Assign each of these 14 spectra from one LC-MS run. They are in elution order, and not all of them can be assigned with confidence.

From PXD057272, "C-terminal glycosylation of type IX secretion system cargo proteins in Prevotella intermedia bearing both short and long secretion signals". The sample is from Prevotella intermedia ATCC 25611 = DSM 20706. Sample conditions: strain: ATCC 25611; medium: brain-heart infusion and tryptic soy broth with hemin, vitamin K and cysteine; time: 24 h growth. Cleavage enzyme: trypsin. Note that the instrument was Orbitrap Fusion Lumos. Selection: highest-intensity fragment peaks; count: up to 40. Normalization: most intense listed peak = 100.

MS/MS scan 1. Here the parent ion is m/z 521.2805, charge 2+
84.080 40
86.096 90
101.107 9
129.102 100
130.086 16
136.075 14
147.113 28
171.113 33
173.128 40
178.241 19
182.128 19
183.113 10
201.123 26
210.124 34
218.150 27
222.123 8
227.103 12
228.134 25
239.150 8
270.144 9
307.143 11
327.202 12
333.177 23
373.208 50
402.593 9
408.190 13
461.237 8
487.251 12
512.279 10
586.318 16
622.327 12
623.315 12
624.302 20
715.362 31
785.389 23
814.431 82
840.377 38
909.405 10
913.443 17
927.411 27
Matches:
#1 [Acetyl]-GKVEVNPEK [medium]
#2 GK[Acetyl]VEVNPEK [very low]
Positional isomers that this scan does not fully resolve.
Fragment ions (top candidate): y1 147.113; y3 373.208; y4 487.251; y5 586.318; y6 715.362; y7 814.431; b2 228.134; b3 327.202; y1-18 129.102; y1-17 130.086; b2-18 210.124; p-18(2+) 512.279; imm K-17 84.080; imm K 101.107

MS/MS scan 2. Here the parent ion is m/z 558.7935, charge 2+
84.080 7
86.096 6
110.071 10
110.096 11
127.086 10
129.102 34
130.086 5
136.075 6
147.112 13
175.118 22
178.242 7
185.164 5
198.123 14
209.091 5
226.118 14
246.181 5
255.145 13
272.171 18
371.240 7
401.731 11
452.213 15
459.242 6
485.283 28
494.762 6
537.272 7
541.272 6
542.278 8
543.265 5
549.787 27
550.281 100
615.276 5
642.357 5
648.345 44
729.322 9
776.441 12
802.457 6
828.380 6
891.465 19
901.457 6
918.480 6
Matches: no confident match

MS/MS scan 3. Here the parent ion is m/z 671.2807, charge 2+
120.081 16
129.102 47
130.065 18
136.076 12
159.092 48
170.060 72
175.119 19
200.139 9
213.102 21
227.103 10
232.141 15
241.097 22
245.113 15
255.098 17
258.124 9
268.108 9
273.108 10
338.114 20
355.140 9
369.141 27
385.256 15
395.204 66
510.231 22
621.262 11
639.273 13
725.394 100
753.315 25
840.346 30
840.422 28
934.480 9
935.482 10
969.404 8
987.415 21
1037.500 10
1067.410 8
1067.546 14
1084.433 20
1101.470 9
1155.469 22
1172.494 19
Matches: unknown

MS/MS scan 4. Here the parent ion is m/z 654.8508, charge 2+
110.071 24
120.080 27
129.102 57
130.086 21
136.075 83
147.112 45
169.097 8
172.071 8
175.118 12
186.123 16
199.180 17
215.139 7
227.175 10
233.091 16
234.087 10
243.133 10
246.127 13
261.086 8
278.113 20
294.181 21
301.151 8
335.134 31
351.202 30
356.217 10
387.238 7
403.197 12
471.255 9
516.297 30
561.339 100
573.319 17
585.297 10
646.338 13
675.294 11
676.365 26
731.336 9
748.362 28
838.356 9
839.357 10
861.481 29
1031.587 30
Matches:
#1 YNGLK[Carbamidomethyl]DPLGFK [medium]
Fragment ions: y1 147.112; y2 294.181; y3 351.202; y5 561.339; y6 676.365; y7 861.481; y9 1031.587; y9(2+) 516.297; y10(2+) 573.319; b2 278.113; b3 335.134; b6 748.362; y1-18 129.102; y1-17 130.086; b2-17 261.086; b6-17 731.336; p-17(2+) 646.338; int(NG) 172.071; int(K[Carbamidomethyl]D) 301.151; int(GLK[Carbamidomethyl]D) 471.255; imm F 120.080; imm Y 136.075

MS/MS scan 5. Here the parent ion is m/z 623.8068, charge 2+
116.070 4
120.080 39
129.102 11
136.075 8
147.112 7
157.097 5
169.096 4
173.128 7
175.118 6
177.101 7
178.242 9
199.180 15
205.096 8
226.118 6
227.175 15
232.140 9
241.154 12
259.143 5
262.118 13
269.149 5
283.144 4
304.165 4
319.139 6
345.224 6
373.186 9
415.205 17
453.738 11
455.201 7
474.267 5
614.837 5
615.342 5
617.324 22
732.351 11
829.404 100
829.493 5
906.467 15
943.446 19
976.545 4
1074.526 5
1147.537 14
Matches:
#1 VGFNPDE[Methyl]EIGR [fairly high]
Fragment ions: y1 175.118; y2 232.140; y3 345.224; y4 474.267; y5 617.324; y6 732.351; y7 829.404; y7(2+) 415.205; y8 943.446; y10 1147.537; b2 157.097; b3 304.165; a2 129.102; int(GF-28) 177.101; int(GF) 205.096; int(FN) 262.118; int(GFN) 319.139; imm F 120.080

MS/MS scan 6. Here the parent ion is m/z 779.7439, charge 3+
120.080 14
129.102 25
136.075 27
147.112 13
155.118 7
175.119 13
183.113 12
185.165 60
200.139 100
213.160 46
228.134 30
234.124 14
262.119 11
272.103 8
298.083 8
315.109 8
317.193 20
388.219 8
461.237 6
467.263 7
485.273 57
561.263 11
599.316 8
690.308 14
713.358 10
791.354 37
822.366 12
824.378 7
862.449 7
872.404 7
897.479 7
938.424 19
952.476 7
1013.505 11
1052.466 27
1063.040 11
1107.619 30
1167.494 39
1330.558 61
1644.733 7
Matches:
#1 VLVSTDGNNW[Oxidation]KPLAINNPPSGK [very low]
Fragment ions: y1 147.112; y4 388.219; y5 485.273; y6 599.316; y7 713.358; y9 897.479; y11 1107.619; y19(2+) 1013.505; y20(2+) 1063.040; b2 213.160; y1-18 129.102; y5-18 467.263; a2 185.165

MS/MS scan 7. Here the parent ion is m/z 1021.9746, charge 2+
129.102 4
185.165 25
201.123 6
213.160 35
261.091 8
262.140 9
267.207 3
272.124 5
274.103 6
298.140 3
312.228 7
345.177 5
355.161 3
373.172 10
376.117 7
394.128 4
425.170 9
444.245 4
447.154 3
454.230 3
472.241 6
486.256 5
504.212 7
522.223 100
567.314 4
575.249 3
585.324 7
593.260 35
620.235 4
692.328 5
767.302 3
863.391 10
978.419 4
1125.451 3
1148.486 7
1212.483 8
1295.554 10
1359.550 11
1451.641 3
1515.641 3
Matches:
#1 IVVTDGVFSM[Oxidation]DGNVAPM[Dioxidation]DK [fairly high]
Fragment ions: y2 262.140; y3 425.170; y4 522.223; y5 593.260; y6 692.328; y8 863.391; y9 978.419; y10 1125.451; y11 1212.483; y12 1359.550; y14 1515.641; b2 213.160; b3 312.228; b6 585.324; y1-18 129.102; y4-18 504.212; y5-18 575.249; y11-64 1148.486; y12-64 1295.554; y14-64 1451.641; b6-18 567.314; a2 185.165; int(VT) 201.123; int(PM[Dioxidation]) 261.091; int(DGV) 272.124; int(TDG) 274.103; int(VTDG) 373.172; int(PM[Dioxidation]D) 376.117; int(APM[Dioxidation]D) 447.154

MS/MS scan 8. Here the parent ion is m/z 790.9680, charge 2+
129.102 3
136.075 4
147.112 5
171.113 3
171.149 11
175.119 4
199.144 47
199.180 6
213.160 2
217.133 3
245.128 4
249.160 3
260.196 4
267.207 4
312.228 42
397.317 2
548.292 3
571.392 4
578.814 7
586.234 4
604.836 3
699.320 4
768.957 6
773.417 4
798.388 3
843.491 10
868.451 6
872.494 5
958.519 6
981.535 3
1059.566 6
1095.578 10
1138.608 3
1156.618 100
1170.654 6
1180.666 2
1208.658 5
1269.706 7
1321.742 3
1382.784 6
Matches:
#1 VVLIPTDE[Methyl]EIVIAR [low]
#2 VVLIPTDEE[Methyl]IVIAR [low]
Positional isomers that this scan does not fully resolve.
Fragment ions (top candidate): y1 175.119; y5 571.392; y7 843.491; y8 958.519; y9 1059.566; y10 1156.618; y10(2+) 578.814; y11 1269.706; y12 1382.784; b2 199.144; b3 312.228; y10-18 1138.608; a2 171.149; int(VL) 213.160; int(PTDE[Methyl]E) 586.234; int(PTDE[Methyl]EI) 699.320

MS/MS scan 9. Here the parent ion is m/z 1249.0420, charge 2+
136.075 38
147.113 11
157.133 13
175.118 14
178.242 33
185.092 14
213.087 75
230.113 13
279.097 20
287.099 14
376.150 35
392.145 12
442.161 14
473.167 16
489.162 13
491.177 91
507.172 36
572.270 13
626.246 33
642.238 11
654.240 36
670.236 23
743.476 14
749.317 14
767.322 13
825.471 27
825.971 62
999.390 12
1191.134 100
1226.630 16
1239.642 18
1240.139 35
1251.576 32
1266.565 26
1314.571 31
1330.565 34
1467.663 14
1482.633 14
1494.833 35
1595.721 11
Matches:
#1 AIPDYDYITDP[Oxidation]AAYYEM[Oxidation]YYK [very low]
#2 AIP[Oxidation]DYDYITDPAAYYEM[Oxidation]YYK [very low]
Positional isomers that this scan does not fully resolve.
Fragment ions (top candidate): y1 147.113; y5 749.317; y10 1330.565; y10-64 1266.565; y12-64 1482.633; y13-64 1595.721; a2 157.133; imm Y 136.075

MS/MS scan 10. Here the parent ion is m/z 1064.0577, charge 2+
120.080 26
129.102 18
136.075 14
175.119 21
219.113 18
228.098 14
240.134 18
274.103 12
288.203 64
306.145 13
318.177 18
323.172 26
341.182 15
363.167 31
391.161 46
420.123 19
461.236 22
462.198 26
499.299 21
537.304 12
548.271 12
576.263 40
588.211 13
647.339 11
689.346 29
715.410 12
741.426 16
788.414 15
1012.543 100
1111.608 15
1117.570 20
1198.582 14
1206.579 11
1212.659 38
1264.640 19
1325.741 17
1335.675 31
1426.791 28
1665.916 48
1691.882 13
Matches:
#1 [Acetyl]-QGYAPAATITVPAEAAAVDLR [fairly high]
Fragment ions: y1 175.119; y2 288.203; y7 715.410; y10 1012.543; y11 1111.608; y12 1212.659; y13 1325.741; y14 1426.791; y17 1665.916; b2 228.098; b3 391.161; b4 462.198; a3 363.167; int(APA) 240.134; int(PAAT) 341.182; imm Y 136.075

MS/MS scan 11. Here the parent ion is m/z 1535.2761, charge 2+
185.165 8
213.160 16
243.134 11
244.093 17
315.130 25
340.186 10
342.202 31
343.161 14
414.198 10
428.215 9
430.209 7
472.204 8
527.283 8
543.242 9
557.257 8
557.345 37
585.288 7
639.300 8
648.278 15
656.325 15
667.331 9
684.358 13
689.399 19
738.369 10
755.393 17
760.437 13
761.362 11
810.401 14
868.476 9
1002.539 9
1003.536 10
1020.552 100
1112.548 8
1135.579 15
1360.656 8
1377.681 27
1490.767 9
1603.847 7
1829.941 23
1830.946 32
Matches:
#1 VLEVNEALEDQPELINQDPYANW[Oxidation]ILK [medium]
Fragment ions: y5 689.399; y6 760.437; y8 1020.552; y9 1135.579; y11 1377.681; y12 1490.767; y13 1603.847; y15 1829.941; b2 213.160; b3 342.202; b6 684.358; b7 755.393; b8 868.476; b10 1112.548; y4-18 557.345; y11-17 1360.656; b6-17 667.331; b7-17 738.369; a2 185.165; int(LE) 243.134; int(NE) 244.093; int(NEA) 315.130; int(PEL) 340.186; int(EVN) 343.161; int(VNEA) 414.198; int(NEAL) 428.215; int(NW[Oxidation]I) 430.209; int(EVNE) 472.204; int(PYANW[Oxidation]) 648.278; int(PYANW[Oxidation]I) 761.362; y15 M+1 1830.946

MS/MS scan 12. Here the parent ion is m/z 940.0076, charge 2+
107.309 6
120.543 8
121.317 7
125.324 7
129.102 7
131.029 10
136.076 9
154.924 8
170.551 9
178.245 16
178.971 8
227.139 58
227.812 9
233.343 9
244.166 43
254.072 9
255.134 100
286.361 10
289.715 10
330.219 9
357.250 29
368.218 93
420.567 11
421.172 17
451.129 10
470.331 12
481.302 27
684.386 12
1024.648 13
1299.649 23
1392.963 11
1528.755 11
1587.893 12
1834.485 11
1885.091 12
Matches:
#1 [Delta:H(2)C(2)]-EVLLVDEDNNELILPK [low]
Fragment ions: y2 244.166; y3 357.250; y4 470.331; y11 1299.649; b2 255.134; b3 368.218; b4 481.302; y1-18 129.102; a2 227.139

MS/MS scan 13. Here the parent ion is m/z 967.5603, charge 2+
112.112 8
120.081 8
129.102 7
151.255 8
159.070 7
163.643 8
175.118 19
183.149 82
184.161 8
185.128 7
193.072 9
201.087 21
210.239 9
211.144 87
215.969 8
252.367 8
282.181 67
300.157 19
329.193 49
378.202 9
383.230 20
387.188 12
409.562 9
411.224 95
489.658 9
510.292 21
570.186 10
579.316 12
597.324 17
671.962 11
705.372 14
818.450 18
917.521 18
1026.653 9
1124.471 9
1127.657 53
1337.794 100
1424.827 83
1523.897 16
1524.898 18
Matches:
#1 [Delta:H(2)C(2)]-AIAEVSPLPIVLYNVPGR [fairly high]
Fragment ions: y1 175.118; y3 329.193; y6 705.372; y7 818.450; y8 917.521; y10 1127.657; y12 1337.794; y13 1424.827; y14 1523.897; b2 211.144; b3 282.181; b4 411.224; b5 510.292; b6 597.324; b6-18 579.316; a2 183.149; a4 383.230; int(IA) 185.128; int(AE) 201.087; int(AEV) 300.157; int(AEVS) 387.188; y14 M+1 1524.898

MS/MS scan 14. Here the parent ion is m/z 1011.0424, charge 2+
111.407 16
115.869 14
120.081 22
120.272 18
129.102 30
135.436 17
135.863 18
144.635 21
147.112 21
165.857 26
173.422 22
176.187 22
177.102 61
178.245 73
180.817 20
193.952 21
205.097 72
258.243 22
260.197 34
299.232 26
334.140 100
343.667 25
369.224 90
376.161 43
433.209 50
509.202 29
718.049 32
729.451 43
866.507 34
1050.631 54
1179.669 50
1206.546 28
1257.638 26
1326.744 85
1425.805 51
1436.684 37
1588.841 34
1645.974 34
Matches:
#1 GFEVYVFEALHE[Methyl]IGGVLK [fairly high]
Fragment ions: y1 147.112; y2 260.197; y7 729.451; y8 866.507; y10 1050.631; y11 1179.669; y12 1326.744; y13 1425.805; b2 205.097; b3 334.140; b4 433.209; y1-18 129.102; a2 177.102; imm F 120.081